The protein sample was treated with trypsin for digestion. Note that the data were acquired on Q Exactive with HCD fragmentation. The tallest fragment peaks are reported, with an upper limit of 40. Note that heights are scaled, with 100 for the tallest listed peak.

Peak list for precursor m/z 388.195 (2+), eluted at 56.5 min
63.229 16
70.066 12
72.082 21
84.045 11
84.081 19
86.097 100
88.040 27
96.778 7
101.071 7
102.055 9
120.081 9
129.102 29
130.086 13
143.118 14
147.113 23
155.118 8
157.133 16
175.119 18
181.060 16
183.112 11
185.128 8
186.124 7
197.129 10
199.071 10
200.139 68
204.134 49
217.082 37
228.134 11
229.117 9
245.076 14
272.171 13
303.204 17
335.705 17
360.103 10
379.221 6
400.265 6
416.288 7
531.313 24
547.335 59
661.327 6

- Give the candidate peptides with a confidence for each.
  DEDLVGK, 99%

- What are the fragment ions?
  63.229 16 none
70.066 12 none
72.082 21 imm. V
84.045 11 imm. E-H2O
84.081 19 imm. K-NH3
86.097 100 imm. L/I
88.040 27 a1
96.778 7 none
101.071 7 none
102.055 9 imm. E
120.081 9 none
129.102 29 y1-H2O
130.086 13 y1-NH3
143.118 14 none
147.113 23 y1
155.118 8 none
157.133 16 none
175.119 18 none
181.060 16 none
183.112 11 none
185.128 8 none
186.124 7 y2-H2O
197.129 10 none
199.071 10 none
200.139 68 none
204.134 49 y2
217.082 37 a2
228.134 11 none
229.117 9 internal-DL
245.076 14 b2
272.171 13 none
303.204 17 y3
335.705 17 none
360.103 10 b3
379.221 6 none
400.265 6 none
416.288 7 y4
531.313 24 y5
547.335 59 none
661.327 6 none

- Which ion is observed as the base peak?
  Identity of m/z 86.097: imm. L/I - the immonium ion of leucine or isoleucine.

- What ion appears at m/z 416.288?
  The ion y4 accounts for m/z 416.288: the last 4 residues (LVGK), charge 1+.